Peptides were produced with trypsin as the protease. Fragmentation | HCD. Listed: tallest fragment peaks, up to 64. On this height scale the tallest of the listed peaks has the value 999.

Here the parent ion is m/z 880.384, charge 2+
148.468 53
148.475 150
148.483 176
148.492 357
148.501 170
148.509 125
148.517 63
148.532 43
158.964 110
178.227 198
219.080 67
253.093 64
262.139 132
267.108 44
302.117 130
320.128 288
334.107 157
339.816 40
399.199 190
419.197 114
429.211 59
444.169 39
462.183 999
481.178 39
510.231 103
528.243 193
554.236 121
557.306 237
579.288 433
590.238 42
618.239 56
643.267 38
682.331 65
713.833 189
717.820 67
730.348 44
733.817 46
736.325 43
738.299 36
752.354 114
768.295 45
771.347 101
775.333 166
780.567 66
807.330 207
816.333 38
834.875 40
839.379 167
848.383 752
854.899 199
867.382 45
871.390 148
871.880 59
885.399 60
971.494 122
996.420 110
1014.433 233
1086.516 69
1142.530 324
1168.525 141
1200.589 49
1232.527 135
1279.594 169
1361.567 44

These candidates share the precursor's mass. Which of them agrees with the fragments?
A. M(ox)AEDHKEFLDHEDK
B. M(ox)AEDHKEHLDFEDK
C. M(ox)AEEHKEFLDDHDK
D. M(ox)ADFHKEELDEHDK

M(ox)ADFHKEELDEHDK, choice D. Matches (b and y ions) = 7 for A, 4 for B, 6 for C and 17 for D.

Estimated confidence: 99%
Fragment assignments: 848.383 -> precursor-CH4SO²⁺; 1142.530 -> y9; 1014.433 -> y8; 807.330 -> b13²⁺; 528.243 -> y4; 399.199 -> y3; 713.833 -> y11²⁺; 1279.594 -> y10; 334.107 -> b3; 1168.525 -> b10-CH4SO; 1232.527 -> b10; 262.139 -> y2; 554.236 -> b5-CH4SO; 996.420 -> y8-H2O; 510.231 -> y4-H2O; 771.347 -> y12²⁺; 219.080 -> b2; 682.331 -> b6-CH4SO; 885.399 -> y7; 618.239 -> b5; 867.382 -> y7-H2O; 1361.567 -> b11; 590.238 -> a5; 481.178 -> b4; 643.267 -> y5